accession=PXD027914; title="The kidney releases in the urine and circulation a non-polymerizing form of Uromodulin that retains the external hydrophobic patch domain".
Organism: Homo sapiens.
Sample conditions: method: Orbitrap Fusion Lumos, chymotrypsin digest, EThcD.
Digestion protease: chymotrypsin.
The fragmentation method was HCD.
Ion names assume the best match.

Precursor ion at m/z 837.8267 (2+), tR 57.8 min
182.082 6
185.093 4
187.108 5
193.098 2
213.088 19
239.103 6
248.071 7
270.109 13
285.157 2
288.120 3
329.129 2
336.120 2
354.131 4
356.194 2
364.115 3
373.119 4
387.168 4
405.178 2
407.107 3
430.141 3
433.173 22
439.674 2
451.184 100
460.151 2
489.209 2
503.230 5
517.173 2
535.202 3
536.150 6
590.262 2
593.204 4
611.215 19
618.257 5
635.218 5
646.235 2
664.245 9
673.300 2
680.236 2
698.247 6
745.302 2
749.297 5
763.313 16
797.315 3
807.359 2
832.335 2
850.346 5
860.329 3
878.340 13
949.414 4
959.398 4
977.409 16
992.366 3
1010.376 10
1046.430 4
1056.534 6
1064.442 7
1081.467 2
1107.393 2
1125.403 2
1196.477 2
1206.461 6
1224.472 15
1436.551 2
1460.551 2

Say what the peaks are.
[(182.082, "y1"), (185.093, "internal PD-CO"), (187.108, "a2"), (213.088, "internal PD"), (239.103, "y2"), (248.071, "internal SC[Carbamidomethyl]"), (270.109, "internal PDG"), (336.120, "y3-H2O"), (354.131, "y3"), (373.119, "internal C[Carbamidomethyl]PD"), (407.107, "internal C[Carbamidomethyl]DM"), (430.141, "internal C[Carbamidomethyl]PDG"), (433.173, "y4-H2O"), (439.674, "b7^2+"), (451.184, "y4"), (460.151, "internal SC[Carbamidomethyl]PD"), (489.209, "b8^2+"), (503.230, "b4"), (535.202, "internal KC[Carbamidomethyl]DM"), (536.150, "internal C[Carbamidomethyl]DME"), (590.262, "a5"), (593.204, "y5-H2O"), (611.215, "y5"), (618.257, "b5"), (680.236, "y6-H2O"), (698.247, "y6"), (749.297, "b6"), (797.315, "y7"), (850.346, "a7"), (860.329, "b7-H2O"), (878.340, "b7"), (949.414, "a8"), (959.398, "b8-H2O"), (977.409, "b8"), (1046.430, "b9-H2O"), (1064.442, "b9"), (1196.477, "a10"), (1206.461, "b10-H2O"), (1224.472, "b10"), (1436.551, "b12"), (1460.551, "y12")]

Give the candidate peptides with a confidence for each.
1) DVKC[Carbamidomethyl]DMEVSC[Carbamidomethyl]PDGY	very strong, 99%